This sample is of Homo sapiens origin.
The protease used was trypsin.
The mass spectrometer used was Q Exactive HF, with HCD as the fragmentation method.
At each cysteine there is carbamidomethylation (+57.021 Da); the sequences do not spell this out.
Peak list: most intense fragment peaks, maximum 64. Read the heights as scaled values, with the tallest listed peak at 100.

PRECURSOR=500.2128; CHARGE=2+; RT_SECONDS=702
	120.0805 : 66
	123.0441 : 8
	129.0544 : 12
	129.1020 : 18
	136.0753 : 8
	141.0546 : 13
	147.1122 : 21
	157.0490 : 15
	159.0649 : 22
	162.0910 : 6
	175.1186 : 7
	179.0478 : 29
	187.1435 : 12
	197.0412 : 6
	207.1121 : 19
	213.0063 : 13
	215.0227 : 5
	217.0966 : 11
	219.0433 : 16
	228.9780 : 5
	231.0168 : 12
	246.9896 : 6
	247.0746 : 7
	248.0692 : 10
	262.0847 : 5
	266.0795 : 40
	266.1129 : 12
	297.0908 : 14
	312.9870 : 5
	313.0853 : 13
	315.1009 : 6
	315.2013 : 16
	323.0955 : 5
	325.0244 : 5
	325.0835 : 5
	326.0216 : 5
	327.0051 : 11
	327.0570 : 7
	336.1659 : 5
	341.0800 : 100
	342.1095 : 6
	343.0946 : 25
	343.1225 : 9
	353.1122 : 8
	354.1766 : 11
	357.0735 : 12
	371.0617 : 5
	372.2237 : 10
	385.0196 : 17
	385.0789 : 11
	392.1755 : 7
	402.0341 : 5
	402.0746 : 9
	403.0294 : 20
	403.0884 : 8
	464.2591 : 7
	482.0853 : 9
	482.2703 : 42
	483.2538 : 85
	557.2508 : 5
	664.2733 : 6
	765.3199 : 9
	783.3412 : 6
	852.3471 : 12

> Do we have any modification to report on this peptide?
No modification to report.

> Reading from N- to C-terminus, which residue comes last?
K (lysine).

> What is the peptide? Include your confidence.
FSTCDNQK
Conf.: 98%
Alternative assignments: nothing close

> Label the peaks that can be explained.
120.0805 [immonium F], 129.1020 [y1-H2O], 147.1122 [y1], 207.1121 [a2], 217.0966 [b2-H2O], 664.2733 [y5], 765.3199 [y6], 852.3471 [y7]

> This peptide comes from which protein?
TGF-beta receptor type-2 (TGFBR2, P37173), residues 58 to 65.